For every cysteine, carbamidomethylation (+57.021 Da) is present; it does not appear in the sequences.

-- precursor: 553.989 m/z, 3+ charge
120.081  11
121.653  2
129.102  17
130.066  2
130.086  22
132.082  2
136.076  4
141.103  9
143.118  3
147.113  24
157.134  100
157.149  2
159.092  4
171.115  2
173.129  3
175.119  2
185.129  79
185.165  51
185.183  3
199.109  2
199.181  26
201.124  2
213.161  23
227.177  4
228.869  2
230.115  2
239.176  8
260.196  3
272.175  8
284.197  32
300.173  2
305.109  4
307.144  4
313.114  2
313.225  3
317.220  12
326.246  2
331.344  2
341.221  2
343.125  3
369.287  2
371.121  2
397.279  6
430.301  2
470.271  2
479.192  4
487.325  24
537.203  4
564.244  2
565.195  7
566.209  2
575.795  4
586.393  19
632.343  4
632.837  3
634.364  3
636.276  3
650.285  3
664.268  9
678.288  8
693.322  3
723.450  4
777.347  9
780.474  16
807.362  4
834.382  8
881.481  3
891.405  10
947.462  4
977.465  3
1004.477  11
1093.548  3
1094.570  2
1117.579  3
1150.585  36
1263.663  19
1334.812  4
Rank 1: LLIGIGLIERDYER (fairly confident)
PTMs: none; Explained intensity: 15%; Cleavages seen: 5 of 13; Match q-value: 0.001; Protein: Uncharacterized protein (SMACR_04738, A0A8S9A7U0); Protein positions: 748-761; Protein's organism: Sordaria macrospora
Peak labels: {"175.119": "y1 +R", "1093.548": "y8", "1150.585": "y9 +G", "575.795": "y9²⁺", "1263.663": "y10 +I", "632.343": "y10²⁺", "227.177": "b2 +LL", "397.279": "b4 +IG", "564.244": "y4-H2O", "199.181": "a2", "369.287": "a4", "136.076": "immonium Y"}

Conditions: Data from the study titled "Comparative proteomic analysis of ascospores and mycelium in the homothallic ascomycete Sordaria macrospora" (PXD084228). The sample was taken from Sordaria macrospora. The protein sample was treated with trypsin for digestion. MS/MS on Q Exactive HF, fragmentation by HCD.